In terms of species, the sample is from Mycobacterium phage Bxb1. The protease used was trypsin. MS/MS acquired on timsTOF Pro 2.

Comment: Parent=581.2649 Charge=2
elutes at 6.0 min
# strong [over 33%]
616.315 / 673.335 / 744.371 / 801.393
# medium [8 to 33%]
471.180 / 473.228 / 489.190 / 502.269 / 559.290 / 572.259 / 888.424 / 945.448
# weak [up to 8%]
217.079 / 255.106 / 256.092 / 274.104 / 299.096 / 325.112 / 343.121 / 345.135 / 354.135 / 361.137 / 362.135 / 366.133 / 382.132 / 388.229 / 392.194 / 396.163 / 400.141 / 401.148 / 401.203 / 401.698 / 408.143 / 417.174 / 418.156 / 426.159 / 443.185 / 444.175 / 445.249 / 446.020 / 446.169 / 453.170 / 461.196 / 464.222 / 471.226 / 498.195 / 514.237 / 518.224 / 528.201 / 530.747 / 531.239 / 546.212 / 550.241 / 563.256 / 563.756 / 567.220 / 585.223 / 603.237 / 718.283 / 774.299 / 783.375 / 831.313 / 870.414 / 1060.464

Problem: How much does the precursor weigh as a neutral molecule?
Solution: Multiplying (m/z − 1.00728) by 2 gives a neutral mass of 1160.515 Da.

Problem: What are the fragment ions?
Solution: 217.08 [b2], 256.09 [b3-H2O], 274.10 [b3], 343.12 [b4-H2O], 361.14 [b4], 388.23 [y4], 400.14 [b5-H2O], 401.20 [y11++], 418.16 [b5], 445.25 [y5], 461.20 [a6], 464.22 [y13-H2O++], 471.18 [b6-H2O], 473.23 [y13++], 489.19 [b6], 502.27 [y6], 528.20 [b7-H2O], 530.75 [y14++], 546.21 [b7], 559.29 [y7], 572.26 [parent-H2O++], 585.22 [b8-H2O], 603.24 [b8], 616.32 [y8], 673.34 [y9], 744.37 [y10], 774.30 [b11], 801.39 [y11], 831.31 [b12], 870.41 [y12-H2O], 888.42 [y12], 945.45 [y13], 1060.46 [y14]

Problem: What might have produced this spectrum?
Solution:
1) TDGSGAGGGGGGGVR, 99%

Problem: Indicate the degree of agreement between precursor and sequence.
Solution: Theoretical m/z 581.2658; mass error -1.5 ppm.